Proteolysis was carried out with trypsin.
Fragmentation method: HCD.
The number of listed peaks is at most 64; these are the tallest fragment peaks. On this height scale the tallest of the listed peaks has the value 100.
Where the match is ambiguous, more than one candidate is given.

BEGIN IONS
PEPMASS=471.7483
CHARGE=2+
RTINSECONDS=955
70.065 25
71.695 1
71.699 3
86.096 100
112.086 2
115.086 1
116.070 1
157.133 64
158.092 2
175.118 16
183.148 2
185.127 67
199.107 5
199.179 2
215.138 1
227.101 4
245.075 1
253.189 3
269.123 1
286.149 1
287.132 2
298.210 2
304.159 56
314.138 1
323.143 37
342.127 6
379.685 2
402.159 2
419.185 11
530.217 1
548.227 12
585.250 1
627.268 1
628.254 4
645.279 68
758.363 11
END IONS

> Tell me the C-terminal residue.
Arginine, i.e. R.

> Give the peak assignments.
175.118 y1 +R, 304.159 y2 +E, 419.185 y3 +D, 548.227 y4 +E, 645.279 y5 +P, 323.143 y5 2+, 758.363 y6 +L, 379.685 y6 2+, 185.127 b2 +AL, 298.210 b3 +L, 158.092 y1-NH3, 286.149 y2-H2O, 287.132 y2-NH3, 402.159 y3-NH3, 530.217 y4-H2O, 627.268 y5-H2O, 628.254 y5-NH3, 314.138 y5-H2O 2+, 157.133 a2, 199.107 int. PE-CO, 227.101 int. PE, 245.075 int. ED, 342.127 int. PED, 70.065 immonium P, 86.096 immonium L/I, 112.086 immonium R-NH3

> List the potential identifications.
ALLPEDER
P(correct): 99%

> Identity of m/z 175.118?
The ion at m/z 175.118 is y1, corresponding to the last residue (R), charge 1+.

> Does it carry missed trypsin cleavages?
Zero missed sites.

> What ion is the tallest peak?
The peak at m/z 86.096 comes from immonium L/I, that is, the immonium ion of leucine or isoleucine.

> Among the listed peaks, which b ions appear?
b2 and b3.